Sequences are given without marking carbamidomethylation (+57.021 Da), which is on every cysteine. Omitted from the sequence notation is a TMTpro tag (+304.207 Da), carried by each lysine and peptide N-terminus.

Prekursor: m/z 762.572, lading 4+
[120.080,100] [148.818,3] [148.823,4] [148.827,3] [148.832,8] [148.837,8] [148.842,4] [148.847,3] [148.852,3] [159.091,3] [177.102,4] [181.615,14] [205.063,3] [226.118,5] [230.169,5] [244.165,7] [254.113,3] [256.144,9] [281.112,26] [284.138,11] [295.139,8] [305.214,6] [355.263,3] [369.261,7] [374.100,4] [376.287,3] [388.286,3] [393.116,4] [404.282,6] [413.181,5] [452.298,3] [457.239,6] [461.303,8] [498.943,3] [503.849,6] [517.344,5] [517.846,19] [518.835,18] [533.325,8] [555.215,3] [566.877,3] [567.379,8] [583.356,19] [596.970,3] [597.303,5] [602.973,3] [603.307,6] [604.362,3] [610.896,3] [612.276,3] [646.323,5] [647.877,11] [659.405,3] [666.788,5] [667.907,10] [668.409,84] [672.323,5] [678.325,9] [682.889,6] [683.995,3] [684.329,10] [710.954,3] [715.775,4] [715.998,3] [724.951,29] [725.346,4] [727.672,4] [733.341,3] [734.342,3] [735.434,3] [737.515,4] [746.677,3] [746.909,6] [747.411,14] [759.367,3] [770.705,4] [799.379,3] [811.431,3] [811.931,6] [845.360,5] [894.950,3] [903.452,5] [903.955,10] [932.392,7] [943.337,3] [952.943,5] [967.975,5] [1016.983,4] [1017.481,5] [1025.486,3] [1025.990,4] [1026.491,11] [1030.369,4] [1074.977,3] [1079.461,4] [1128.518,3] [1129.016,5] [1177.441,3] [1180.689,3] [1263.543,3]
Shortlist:
#1 VEAKEES[Phospho]EES[Phospho]DEDM[Oxidation]GFGLFD	confident, 99%
Modifications: phosphorylation on S7, phosphorylation on S10 and oxidation on M14
Formula: C111[13C]14H191N23[15N]4O54P2S
Intensity explained: 28%
Cleavages seen: 7 of 19
Neutral mass: 3046.259 Da
Peak assignments:
281.11,y(2)
404.28,b(1)
533.33,b(2)
604.36,b(3)
518.84,b(4) 2+
583.36,b(5) 2+
647.88,b(6) 2+
746.91,b(8)-H3PO4 2+
811.43,b(9)-H3PO4 2+
376.29,a(1)
120.08,Imm-F
305.21,intact tag
811.93,b(9)-H3PO4 2+ 13C

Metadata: The sample derives from Homo sapiens. Conditions of this sample: strain: RPE1; material: cells; tmt mix: wild type and Cdh1 mutant, barasertib and untreated. Peptides were generated by digestion with trypsin. The instrument was Orbitrap Eclipse, and the fragmentation method was HCD.